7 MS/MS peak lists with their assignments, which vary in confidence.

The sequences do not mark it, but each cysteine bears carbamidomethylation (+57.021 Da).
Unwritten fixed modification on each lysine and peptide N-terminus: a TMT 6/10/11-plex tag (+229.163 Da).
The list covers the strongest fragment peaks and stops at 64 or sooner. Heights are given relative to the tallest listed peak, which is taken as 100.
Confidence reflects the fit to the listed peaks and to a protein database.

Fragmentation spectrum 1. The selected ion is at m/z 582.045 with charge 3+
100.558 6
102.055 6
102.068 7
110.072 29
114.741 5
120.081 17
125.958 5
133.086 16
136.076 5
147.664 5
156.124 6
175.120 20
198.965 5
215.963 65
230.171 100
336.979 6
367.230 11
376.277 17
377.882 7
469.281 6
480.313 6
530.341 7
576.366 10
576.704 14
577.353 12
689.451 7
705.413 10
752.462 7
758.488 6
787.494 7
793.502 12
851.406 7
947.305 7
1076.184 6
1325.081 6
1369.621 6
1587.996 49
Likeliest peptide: HIVKEFKR
Confidence: possible
Could also be: none found
Annotated peaks:
102.055 → imm E
110.072 → imm H
120.081 → imm F
175.120 → y1
230.171 → whole tag
367.230 → b1
480.313 → b2
576.366 → prec-NH3+++
576.704 → prec-NH3+++ M+1
689.451 → y7++

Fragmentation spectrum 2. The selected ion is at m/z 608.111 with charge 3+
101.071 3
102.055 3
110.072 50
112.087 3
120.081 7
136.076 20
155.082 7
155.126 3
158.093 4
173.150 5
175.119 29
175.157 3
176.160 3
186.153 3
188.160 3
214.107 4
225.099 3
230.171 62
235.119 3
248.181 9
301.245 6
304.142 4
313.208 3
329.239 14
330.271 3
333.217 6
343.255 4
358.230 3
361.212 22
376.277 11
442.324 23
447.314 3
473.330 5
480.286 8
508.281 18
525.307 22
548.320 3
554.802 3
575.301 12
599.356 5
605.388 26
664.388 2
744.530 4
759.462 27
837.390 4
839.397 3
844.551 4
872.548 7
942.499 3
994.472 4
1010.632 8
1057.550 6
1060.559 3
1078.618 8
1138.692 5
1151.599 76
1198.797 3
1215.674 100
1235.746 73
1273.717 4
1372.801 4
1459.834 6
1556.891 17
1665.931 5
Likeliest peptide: no peptide assigned

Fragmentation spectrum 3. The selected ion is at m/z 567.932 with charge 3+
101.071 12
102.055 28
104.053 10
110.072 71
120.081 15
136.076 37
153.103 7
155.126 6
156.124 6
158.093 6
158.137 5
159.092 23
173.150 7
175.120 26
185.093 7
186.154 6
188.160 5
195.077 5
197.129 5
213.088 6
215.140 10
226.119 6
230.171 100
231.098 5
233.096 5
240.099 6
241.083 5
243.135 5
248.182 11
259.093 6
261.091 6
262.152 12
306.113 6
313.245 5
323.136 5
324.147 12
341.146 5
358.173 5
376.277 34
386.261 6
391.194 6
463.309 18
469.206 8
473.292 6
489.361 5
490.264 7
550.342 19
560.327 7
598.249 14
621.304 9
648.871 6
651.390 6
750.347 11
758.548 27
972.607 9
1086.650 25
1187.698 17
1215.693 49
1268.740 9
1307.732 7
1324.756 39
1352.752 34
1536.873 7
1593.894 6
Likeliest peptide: unassigned

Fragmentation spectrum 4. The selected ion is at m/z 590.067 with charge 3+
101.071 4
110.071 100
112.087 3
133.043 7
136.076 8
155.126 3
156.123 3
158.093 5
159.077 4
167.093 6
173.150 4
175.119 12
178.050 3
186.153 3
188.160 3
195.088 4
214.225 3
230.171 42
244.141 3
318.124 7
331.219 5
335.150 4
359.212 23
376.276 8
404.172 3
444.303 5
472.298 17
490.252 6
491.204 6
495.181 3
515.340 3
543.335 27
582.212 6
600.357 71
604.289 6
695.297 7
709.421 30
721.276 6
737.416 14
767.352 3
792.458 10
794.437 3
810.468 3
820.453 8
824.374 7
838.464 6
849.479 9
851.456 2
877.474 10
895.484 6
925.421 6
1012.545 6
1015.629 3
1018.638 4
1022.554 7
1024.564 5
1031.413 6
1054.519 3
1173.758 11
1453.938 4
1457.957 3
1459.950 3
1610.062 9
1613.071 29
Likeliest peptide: no reliable match

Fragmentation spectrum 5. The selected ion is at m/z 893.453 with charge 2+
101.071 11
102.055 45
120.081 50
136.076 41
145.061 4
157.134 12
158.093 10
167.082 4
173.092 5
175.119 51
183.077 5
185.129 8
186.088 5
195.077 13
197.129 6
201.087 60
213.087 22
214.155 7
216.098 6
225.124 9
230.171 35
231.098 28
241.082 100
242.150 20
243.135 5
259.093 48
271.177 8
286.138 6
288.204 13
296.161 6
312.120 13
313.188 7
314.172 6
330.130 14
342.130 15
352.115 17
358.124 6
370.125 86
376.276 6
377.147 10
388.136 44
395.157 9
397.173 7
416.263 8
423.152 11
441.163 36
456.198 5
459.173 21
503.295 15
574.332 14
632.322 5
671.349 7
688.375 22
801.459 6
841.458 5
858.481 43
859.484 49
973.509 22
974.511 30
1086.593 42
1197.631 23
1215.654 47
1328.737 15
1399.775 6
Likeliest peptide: no peptide assigned

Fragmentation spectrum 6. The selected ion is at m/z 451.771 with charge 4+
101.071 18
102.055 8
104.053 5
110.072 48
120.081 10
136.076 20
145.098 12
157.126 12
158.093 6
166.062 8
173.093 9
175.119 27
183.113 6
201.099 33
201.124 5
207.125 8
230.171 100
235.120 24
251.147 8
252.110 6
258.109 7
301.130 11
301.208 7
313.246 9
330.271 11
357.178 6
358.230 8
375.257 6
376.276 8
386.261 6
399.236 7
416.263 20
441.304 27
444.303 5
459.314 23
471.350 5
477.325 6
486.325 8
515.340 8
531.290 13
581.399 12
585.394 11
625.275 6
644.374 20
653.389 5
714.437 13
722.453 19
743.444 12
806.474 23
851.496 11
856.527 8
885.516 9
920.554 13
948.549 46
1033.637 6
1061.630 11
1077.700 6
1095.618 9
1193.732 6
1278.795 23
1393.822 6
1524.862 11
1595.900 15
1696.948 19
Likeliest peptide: not identified

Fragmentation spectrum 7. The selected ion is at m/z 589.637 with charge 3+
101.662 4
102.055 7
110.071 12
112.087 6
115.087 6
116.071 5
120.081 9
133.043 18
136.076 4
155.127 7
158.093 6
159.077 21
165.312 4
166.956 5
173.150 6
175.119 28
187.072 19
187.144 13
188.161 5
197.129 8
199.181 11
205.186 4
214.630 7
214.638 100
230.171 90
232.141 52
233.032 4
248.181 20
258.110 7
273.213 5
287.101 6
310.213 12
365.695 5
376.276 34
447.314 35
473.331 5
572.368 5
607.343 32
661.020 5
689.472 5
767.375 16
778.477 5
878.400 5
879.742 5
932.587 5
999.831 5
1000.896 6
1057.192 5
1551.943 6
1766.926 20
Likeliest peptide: no confident match

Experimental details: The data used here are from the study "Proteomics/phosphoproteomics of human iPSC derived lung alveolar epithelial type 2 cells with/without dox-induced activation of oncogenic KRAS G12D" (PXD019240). Source species: Homo sapiens. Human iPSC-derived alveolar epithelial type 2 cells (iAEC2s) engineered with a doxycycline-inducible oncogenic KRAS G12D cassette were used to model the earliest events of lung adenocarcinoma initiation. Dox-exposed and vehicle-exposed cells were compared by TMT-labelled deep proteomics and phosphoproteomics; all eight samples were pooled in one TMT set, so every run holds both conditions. Proteins were cut into peptides with trypsin. What were the spectra measured on? Q Exactive HF-X. Charge deconvolution was applied to those fragments whose charge was readable.